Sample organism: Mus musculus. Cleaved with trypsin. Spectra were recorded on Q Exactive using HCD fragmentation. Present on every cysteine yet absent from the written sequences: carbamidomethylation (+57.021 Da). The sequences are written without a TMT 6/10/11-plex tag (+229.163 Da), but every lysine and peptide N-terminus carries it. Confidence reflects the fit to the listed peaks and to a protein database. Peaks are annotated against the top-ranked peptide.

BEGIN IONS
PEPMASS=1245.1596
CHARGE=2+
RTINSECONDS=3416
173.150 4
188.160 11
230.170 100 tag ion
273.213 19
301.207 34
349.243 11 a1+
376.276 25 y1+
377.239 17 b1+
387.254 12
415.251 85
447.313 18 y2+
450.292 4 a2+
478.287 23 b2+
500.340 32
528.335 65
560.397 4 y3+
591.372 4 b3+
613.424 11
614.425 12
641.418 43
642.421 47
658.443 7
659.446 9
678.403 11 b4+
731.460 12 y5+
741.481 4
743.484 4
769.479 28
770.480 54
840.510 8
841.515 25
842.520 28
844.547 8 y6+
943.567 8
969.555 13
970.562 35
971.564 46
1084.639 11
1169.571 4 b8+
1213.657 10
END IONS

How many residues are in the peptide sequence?
Residues: 18.

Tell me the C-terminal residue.
Lysine (K)

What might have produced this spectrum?
FTLSCTETLM(ox)SELGNIAK
Estimated probability: 0.99

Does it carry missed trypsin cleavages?
No missed sites.